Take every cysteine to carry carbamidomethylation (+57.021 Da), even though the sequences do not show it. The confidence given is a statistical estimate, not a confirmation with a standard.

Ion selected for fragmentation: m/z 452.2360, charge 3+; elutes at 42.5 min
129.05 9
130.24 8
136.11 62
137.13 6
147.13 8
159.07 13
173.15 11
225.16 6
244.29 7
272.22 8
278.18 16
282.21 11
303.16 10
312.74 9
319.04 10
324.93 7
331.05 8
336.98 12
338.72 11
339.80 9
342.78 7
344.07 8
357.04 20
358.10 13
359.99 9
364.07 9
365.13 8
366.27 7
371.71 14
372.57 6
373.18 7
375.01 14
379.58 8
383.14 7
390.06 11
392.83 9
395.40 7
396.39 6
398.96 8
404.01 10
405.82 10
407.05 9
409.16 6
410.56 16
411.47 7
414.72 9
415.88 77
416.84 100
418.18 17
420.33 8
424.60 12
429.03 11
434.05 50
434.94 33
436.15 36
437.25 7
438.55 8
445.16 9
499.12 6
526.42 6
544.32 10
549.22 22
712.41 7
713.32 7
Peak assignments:
129.05	y1-H2O
136.11	Imm-Y
147.13	y1
159.07	a2
272.22	a3
278.18	y2
282.21	b3-H2O
357.04	y6++
404.01	b7++
418.18	y4-H2O
429.03	b4
436.15	y4
437.25	y4 iso1
544.32	b5
549.22	y5
712.41	y6
Sequences that fit:
  VSLEDVYLGTMK (0.99)
Modifications: none | Chemical formula: C60H99N13O20S | Monoisotopic mass: 1353.6850 Da | Error: +0.9 ppm

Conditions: The sample analysed here came from Arabidopsis thaliana. Proteins were cut into peptides with trypsin. The measurements were made on Orbitrap Fusion. Low-resolution MS/MS; allow 0.5 m/z on fragment masses.